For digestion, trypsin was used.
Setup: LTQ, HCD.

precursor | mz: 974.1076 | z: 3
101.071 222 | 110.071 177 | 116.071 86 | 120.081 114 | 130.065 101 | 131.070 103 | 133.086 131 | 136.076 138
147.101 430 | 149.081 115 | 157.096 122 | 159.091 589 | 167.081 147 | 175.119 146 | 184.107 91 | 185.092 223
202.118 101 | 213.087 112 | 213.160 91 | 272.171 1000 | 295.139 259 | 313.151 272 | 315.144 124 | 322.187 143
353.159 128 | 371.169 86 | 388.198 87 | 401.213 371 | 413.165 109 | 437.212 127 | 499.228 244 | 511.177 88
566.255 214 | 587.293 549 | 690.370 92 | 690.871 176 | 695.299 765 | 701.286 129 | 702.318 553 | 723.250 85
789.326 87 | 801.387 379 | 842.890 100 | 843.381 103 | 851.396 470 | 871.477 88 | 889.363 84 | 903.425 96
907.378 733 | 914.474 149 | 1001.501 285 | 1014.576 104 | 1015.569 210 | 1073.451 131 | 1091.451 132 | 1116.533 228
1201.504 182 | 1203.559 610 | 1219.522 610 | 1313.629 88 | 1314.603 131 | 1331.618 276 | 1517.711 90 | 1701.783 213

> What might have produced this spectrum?
1. ALHDEEPDPSQPSWQSDSLVDWEPR - 0.99

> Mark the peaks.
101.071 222 Q immonium | 110.071 177 H immonium | 116.071 86 ? | 120.081 114 ? | 130.065 101 ? | 131.070 103 ? | 133.086 131 ? | 136.076 138 ?
147.101 430 ? | 149.081 115 ? | 157.096 122 internal PS-CO | 159.091 589 W immonium | 167.081 147 internal PS-H2O | 175.119 146 y1 | 184.107 91 ? | 185.092 223 internal PS
202.118 101 ? | 213.087 112 internal PD | 213.160 91 internal LV | 272.171 1000 y2 | 295.139 259 internal PSQ-H2O | 313.151 272 internal PSQ | 315.144 124 internal WQ | 322.187 143 b3
353.159 128 internal PSW-H2O | 371.169 86 internal PSW | 388.198 87 ? | 401.213 371 y3 | 413.165 109 ? | 437.212 127 b4 | 499.228 244 internal QPSW | 511.177 88 internal HDEE
566.255 214 b5 | 587.293 549 y4 | 690.370 92 ? | 690.871 176 ? | 695.299 765 b6 | 701.286 129 internal PSWQSD | 702.318 553 y5 | 723.250 85 ?
789.326 87 ? | 801.387 379 y6 | 842.890 100 y14-NH3++ | 843.381 103 ? | 851.396 470 y14++ | 871.477 88 ? | 889.363 84 b8-H2O | 903.425 96 ?
907.378 733 b8 | 914.474 149 y7 | 1001.501 285 y8 | 1014.576 104 ? | 1015.569 210 ? | 1073.451 131 b10-H2O | 1091.451 132 ? | 1116.533 228 y9
1201.504 182 b11-H2O | 1203.559 610 y10 | 1219.522 610 b11 | 1313.629 88 ? | 1314.603 131 y11-NH3 | 1331.618 276 y11 | 1517.711 90 y12 | 1701.783 213 y14

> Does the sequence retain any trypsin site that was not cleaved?
There are none.

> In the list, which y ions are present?
y1, y2, y3, y4, y5, y6, y7, y8, y9, y10, y11, y12 and y14.

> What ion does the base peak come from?
m/z 272.171: y2, the last 2 residues (PR), charge 1+.

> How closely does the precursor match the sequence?
Expected m/z 974.1055; deviation +2.1 ppm.